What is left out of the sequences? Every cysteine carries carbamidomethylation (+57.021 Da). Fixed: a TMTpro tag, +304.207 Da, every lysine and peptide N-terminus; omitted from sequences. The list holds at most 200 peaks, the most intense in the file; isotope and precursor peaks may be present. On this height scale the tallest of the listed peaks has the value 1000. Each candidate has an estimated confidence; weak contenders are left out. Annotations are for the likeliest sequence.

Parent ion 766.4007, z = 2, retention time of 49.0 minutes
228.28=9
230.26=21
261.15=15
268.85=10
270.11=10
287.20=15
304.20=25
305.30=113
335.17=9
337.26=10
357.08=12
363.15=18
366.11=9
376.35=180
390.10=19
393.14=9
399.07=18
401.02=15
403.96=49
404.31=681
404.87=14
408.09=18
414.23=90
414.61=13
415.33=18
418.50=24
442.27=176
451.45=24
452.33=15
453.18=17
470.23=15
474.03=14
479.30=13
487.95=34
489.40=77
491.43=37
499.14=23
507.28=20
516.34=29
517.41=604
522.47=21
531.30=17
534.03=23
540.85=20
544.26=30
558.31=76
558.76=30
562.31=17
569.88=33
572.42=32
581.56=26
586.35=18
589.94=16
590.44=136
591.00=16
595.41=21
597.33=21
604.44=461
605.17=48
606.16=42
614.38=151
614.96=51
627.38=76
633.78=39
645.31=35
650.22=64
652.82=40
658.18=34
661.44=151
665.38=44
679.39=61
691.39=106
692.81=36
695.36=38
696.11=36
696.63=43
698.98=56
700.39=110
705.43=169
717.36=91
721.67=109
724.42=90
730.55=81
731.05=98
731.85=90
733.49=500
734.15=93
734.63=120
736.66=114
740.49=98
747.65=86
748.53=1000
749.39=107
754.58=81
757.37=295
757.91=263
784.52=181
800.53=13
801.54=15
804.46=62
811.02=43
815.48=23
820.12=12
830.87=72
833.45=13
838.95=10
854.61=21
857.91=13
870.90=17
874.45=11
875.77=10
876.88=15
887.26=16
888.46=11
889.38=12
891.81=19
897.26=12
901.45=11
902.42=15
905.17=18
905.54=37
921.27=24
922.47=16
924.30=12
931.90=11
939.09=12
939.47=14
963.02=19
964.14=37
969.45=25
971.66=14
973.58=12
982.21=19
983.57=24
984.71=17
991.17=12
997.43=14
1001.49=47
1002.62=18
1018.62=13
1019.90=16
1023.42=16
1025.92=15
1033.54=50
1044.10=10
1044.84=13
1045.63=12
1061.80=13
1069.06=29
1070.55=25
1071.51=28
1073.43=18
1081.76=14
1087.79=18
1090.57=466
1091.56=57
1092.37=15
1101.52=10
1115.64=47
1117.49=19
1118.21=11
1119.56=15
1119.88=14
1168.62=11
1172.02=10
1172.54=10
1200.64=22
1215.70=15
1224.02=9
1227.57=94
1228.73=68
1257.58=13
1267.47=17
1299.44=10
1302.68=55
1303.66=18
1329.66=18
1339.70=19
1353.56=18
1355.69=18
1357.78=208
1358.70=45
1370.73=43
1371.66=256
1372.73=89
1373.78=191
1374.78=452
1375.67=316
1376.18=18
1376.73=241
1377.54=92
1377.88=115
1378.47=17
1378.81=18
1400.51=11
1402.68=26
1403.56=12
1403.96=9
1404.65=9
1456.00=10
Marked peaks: y2 +ER (304.20) | y5 +WNL (717.36) | y6 +S (804.46) | y7 +T (905.54) | y8 +Q (1033.54) | y8++ (517.41) | y9 +G (1090.57) | b1 +H (442.27) | b3 +GQ (627.38) | b5 +TS (815.48) | b6 +W (1001.49) | b7 +N (1115.64) | b9 +LE (1357.78) | b6-H2O (983.57) | a1 (414.23) | a8 (1200.64) | a4 or y5-NH3 (700.39) | prec-H2O++ (757.37) | b6-H2O isotope (984.71) | b6 isotope (1002.62) | y9 isotope (1091.56) | b9 isotope (1358.70)
Candidate: HGQTSWNLER
Match probability: 99%
PTMs: only the fixed ones; Calculated monoisotopic mass: 1530.7864 Da; Mass error: +0.3 ppm; Organism: Streptomyces formicae

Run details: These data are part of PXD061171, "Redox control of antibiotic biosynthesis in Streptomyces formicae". The sample was taken from Streptomyces formicae. Protein digestion was performed with trypsin. Precursors were fragmented using CID; instrument: Orbitrap Eclipse. Fragments were measured at unit resolution, so match them within 0.5 m/z.